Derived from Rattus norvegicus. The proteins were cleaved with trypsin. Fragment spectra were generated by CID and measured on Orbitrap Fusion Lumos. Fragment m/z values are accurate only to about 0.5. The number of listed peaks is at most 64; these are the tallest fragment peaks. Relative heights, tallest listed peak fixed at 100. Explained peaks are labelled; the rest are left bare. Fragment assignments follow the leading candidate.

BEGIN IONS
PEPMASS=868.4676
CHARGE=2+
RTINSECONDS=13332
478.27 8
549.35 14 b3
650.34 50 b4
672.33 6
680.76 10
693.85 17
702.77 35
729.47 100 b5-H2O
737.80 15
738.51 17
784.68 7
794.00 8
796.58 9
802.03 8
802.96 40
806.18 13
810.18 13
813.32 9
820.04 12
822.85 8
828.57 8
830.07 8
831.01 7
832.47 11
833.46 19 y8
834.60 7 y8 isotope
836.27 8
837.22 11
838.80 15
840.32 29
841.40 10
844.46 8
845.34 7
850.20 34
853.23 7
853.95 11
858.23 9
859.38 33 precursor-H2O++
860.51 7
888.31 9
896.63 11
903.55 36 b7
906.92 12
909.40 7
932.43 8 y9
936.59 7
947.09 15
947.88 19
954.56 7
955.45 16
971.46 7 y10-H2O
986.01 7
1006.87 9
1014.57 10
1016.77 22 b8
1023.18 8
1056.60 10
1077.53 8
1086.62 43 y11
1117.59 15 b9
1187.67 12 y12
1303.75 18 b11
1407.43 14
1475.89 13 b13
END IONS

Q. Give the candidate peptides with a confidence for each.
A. (tmt)-VGYTPGVLTDATAEL - confident

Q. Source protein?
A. Glyoxylate reductase/hydroxypyruvate reductase (Grhpr, A0A8J8XIM5), residues 144 to 158; it is shared, with other genes numbering 1.

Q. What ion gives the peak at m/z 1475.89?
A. The peak at m/z 1475.89 is assigned to b13, which represents the first 13 residues (VGYTPGVLTDATA), charge 1+.